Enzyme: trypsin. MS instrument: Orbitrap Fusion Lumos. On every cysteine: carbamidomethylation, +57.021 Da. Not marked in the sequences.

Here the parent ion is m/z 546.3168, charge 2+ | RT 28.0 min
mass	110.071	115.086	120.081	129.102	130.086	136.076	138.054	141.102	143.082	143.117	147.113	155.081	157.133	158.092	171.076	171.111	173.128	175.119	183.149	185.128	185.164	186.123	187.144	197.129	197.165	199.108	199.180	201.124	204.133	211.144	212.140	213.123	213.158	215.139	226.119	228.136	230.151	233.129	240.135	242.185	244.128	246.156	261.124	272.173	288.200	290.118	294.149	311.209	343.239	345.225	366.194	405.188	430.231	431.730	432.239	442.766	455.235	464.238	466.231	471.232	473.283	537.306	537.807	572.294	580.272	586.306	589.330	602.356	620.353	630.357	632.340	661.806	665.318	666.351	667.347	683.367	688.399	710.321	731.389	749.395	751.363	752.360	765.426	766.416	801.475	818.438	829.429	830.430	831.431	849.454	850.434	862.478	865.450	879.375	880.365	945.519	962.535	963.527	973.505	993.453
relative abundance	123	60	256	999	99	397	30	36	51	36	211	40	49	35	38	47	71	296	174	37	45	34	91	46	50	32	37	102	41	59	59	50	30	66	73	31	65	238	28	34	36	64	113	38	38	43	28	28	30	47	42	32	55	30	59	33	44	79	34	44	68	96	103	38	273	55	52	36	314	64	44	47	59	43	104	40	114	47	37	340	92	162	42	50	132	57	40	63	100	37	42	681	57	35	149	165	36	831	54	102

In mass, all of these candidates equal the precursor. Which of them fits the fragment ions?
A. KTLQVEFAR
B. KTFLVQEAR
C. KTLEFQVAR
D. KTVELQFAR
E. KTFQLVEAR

Which one? C, KTLEFQVAR.

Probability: 0.99
Annotated peaks:
963.527 y8
862.478 y7
749.395 y6
620.353 y5
175.119 y1
120.081 F immonium
945.519 y8-H2O
537.807 p-NH3 2+
537.306 p-H2O 2+
473.283 y4
230.151 b2
246.156 y2
212.140 b2-H2O
213.123 b2-NH3
345.225 y3
366.194 y6-H2O 2+
731.389 y6-H2O
158.092 y1-NH3